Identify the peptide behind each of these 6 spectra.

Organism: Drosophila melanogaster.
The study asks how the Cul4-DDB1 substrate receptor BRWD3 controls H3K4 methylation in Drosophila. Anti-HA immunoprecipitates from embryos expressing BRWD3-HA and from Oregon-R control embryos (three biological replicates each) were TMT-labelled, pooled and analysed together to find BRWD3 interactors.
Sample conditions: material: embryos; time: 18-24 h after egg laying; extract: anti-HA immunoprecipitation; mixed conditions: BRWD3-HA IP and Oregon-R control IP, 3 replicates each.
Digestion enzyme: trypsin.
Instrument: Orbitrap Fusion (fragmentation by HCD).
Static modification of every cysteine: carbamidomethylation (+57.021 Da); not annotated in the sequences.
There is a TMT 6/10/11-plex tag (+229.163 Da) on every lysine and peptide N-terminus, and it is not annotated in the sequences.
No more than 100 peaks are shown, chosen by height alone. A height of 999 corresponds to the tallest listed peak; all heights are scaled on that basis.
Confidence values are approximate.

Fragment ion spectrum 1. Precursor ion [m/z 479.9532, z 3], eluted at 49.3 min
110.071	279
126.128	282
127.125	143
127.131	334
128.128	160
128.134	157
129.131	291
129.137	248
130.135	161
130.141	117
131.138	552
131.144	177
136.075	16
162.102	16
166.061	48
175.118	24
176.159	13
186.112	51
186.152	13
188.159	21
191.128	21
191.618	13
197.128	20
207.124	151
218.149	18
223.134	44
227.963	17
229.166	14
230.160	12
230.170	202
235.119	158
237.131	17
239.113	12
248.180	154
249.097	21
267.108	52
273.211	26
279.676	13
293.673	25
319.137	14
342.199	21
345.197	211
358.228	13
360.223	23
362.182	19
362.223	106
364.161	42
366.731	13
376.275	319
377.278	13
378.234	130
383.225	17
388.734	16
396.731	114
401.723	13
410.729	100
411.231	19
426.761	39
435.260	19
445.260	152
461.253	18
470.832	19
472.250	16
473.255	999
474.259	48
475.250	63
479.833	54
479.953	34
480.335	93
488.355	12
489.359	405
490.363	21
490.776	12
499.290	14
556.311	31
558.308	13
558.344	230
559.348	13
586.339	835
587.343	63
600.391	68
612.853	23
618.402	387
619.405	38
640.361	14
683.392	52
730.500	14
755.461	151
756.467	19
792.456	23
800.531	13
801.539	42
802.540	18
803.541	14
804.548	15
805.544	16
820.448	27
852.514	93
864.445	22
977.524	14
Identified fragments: 376.275 = y(1); 489.359 = y(2); 618.402 = y(3); 755.461 = y(4); 378.234 = y(4)^2; 852.514 = y(5); 426.761 = y(5)^2; 345.197 = b(1); 473.255 = b(2); 586.339 = b(3); 683.392 = b(4); 820.448 = b(5); 410.729 = b(5)^2; 475.250 = b(6)^2; 600.391 = y(3)-H2O; 401.723 = b(5)-H2O^2; 445.260 = a(2); 558.344 = a(3); 792.456 = a(5); 479.953 = parent^3; 207.124 = internal PH-CO; 235.119 = internal PH; 239.113 = internal HE-CO; 249.097 = internal HE-H2O; 267.108 = internal HE; 364.161 = internal PHE; 110.071 = Imm-H; 230.170 = intact tag; 126.128 = reporter ion; 127.125 = reporter ion; 127.131 = reporter ion; 128.128 = reporter ion; 128.134 = reporter ion; 129.131 = reporter ion; 129.137 = reporter ion; 130.135 = reporter ion; 130.141 = reporter ion; 131.138 = reporter ion; 131.144 = reporter ion; 377.278 = y(1) M+1; 411.231 = b(5)^2 M+1; 474.259 = b(2) M+1; 490.363 = y(2) M+1; 559.348 = a(3) M+1; 587.343 = b(3) M+1; 619.405 = y(3) M+1; 756.467 = y(4) M+1
ID: DQLPHELK
Chance of being right: 99%
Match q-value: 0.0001

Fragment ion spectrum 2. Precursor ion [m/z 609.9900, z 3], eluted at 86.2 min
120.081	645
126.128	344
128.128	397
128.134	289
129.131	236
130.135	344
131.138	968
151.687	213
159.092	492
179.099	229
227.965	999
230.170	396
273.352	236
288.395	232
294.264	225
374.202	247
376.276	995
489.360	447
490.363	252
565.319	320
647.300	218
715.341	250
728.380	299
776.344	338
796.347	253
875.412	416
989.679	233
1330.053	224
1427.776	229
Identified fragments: 376.276 = y(1); 489.360 = y(2); 647.300 = b(3); 776.344 = b(4); 875.412 = b(5); 120.081 = Imm-F; 159.092 = Imm-W; 230.170 = intact tag; 126.128 = reporter ion; 128.128 = reporter ion; 128.134 = reporter ion; 129.131 = reporter ion; 130.135 = reporter ion; 131.138 = reporter ion; 490.363 = y(2) M+1
ID: QCEEVMFWIK
Chance of being right: 99%
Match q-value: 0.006

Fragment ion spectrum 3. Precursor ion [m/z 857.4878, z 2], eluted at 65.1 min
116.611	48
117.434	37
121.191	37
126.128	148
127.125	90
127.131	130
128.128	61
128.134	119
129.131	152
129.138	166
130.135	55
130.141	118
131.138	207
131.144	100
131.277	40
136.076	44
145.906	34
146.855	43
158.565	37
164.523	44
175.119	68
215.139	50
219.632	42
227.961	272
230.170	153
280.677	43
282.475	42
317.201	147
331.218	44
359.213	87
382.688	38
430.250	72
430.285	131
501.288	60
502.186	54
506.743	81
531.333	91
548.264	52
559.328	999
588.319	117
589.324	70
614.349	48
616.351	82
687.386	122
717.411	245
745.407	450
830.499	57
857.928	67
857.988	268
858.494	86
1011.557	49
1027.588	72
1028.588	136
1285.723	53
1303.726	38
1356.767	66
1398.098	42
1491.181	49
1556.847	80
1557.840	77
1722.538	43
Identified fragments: 175.119 = y(1); 1027.588 = y(10); 359.213 = b(1); 430.250 = b(2); 501.288 = b(3); 588.319 = b(4); 687.386 = b(5); 331.218 = a(1); 230.170 = intact tag; 126.128 = reporter ion; 127.125 = reporter ion; 127.131 = reporter ion; 128.128 = reporter ion; 128.134 = reporter ion; 129.131 = reporter ion; 129.138 = reporter ion; 130.135 = reporter ion; 130.141 = reporter ion; 131.138 = reporter ion; 131.144 = reporter ion; 589.324 = b(4) M+1
ID: EAASVPLGVLTSGQR
Chance of being right: 90%
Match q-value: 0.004

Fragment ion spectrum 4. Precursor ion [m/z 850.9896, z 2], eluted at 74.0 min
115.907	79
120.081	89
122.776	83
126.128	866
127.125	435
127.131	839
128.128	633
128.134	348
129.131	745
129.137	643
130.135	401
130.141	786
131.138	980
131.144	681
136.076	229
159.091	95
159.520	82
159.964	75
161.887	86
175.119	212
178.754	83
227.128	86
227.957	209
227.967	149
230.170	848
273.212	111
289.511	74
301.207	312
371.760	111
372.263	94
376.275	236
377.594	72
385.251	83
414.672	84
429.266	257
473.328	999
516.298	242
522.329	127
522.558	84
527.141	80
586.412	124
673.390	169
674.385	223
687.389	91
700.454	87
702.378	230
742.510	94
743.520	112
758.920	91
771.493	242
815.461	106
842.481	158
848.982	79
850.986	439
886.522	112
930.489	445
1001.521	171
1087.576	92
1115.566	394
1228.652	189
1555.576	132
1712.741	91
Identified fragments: 376.275 = y(1); 473.328 = y(2); 586.412 = y(3); 700.454 = y(4); 771.493 = y(5); 886.522 = y(6); 301.207 = b(1); 429.266 = b(2); 516.298 = b(3); 702.378 = b(4); 815.461 = b(5); 930.489 = b(6); 1001.521 = b(7); 1115.566 = b(8); 1228.652 = b(9); 273.212 = a(1); 674.385 = a(4); 1087.576 = a(8); 842.481 = parent-NH3^2; 850.986 = parent^2; 159.091 = Imm-W; 230.170 = intact tag; 126.128 = reporter ion; 127.125 = reporter ion; 127.131 = reporter ion; 128.128 = reporter ion; 128.134 = reporter ion; 129.131 = reporter ion; 129.137 = reporter ion; 130.135 = reporter ion; 130.141 = reporter ion; 131.138 = reporter ion; 131.144 = reporter ion
ID: AQSWLDANLPK
Chance of being right: 99%
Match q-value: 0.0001

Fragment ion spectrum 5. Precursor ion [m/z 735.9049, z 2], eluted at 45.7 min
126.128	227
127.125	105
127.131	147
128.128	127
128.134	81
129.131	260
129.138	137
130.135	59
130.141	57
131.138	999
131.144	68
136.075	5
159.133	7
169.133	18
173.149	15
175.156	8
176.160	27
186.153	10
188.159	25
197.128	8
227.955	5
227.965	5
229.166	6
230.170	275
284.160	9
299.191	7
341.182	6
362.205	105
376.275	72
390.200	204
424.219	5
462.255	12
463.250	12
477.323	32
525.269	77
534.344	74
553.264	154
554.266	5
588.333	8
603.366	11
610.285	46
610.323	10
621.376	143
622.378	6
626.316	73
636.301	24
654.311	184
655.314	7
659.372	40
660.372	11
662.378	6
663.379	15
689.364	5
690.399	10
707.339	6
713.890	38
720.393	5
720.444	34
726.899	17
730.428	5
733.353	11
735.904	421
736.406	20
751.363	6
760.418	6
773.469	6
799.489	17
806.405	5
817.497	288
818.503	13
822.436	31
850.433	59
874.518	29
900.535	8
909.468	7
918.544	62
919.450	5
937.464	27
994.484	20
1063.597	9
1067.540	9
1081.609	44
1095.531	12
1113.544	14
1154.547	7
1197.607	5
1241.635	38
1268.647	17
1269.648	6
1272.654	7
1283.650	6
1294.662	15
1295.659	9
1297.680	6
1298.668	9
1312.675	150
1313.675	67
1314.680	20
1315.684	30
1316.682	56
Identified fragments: 376.275 = y(1); 477.323 = y(2); 534.344 = y(3); 621.376 = y(4); 720.444 = y(5); 817.497 = y(6); 918.544 = y(7); 1081.609 = y(8); 390.200 = b(1); 553.264 = b(2); 654.311 = b(3); 751.363 = b(4); 850.433 = b(5); 937.464 = b(6); 994.484 = b(7); 1095.531 = b(8); 603.366 = y(4)-H2O; 799.489 = y(6)-H2O; 900.535 = y(7)-H2O; 1063.597 = y(8)-H2O; 636.301 = b(3)-H2O; 733.353 = b(4)-H2O; 919.450 = b(6)-H2O; 362.205 = a(1); 525.269 = a(2); 626.316 = a(3); 822.436 = a(5); 909.468 = a(6); 1067.540 = a(8); 726.899 = parent-H2O^2; 735.904 = parent^2; 169.133 = internal PV-CO; 197.128 = internal PV; 284.160 = internal PVS; 341.182 = internal PVSG; 136.075 = Imm-Y; 230.170 = intact tag; 126.128 = reporter ion; 127.125 = reporter ion; 127.131 = reporter ion; 128.128 = reporter ion; 128.134 = reporter ion; 129.131 = reporter ion; 129.138 = reporter ion; 130.135 = reporter ion; 130.141 = reporter ion; 131.138 = reporter ion; 131.144 = reporter ion; 554.266 = b(2) M+1; 622.378 = y(4) M+1; 655.314 = b(3) M+1; 736.406 = parent^2 M+1; 818.503 = y(6) M+1
ID: CYTPVSGTK
Chance of being right: 99%
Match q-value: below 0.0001

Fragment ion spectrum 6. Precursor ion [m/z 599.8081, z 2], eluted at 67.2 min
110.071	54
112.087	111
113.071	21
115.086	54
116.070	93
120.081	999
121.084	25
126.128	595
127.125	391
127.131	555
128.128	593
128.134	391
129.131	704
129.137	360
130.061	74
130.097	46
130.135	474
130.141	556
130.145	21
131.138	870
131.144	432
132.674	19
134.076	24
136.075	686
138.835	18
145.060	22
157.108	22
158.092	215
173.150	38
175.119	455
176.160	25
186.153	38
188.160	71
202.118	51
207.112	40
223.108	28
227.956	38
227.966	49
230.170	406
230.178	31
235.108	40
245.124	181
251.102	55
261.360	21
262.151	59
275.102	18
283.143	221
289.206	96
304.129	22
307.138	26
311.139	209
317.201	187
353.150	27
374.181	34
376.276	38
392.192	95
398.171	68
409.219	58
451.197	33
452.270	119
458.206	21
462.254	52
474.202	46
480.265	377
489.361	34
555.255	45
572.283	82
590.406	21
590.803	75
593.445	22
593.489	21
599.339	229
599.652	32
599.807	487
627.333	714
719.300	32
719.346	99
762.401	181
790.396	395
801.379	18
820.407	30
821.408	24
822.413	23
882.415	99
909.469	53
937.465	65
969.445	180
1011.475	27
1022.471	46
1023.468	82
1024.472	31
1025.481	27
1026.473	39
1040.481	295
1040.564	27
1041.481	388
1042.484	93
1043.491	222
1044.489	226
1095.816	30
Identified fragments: 175.119 = y(1); 262.151 = y(2); 409.219 = y(3); 572.283 = y(4); 719.346 = y(5); 882.415 = y(6); 317.201 = b(1); 480.265 = b(2); 627.333 = b(3); 790.396 = b(4); 937.465 = b(5); 157.108 = y(1)-H2O; 158.092 = y(1)-NH3; 245.124 = y(2)-NH3; 392.192 = y(3)-NH3; 555.255 = y(4)-NH3; 462.254 = b(2)-H2O; 289.206 = a(1); 452.270 = a(2); 762.401 = a(4); 909.469 = a(5); 590.803 = parent-H2O^2; 599.807 = parent^2; 207.112 = internal FS-CO; 235.108 = internal FS; 283.143 = internal YF-CO; 311.139 = internal YF; 398.171 = internal YFS; 458.206 = internal FYF; 474.202 = internal YFY; 112.087 = Imm-R-NH3; 120.081 = Imm-F; 136.075 = Imm-Y; 230.170 = intact tag; 126.128 = reporter ion; 127.125 = reporter ion; 127.131 = reporter ion; 128.128 = reporter ion; 128.134 = reporter ion; 129.131 = reporter ion; 129.137 = reporter ion; 130.135 = reporter ion; 130.141 = reporter ion; 130.145 = reporter ion; 131.138 = reporter ion; 131.144 = reporter ion; 121.084 = Imm-F M+1
ID: SYFYFSR
Chance of being right: 99%
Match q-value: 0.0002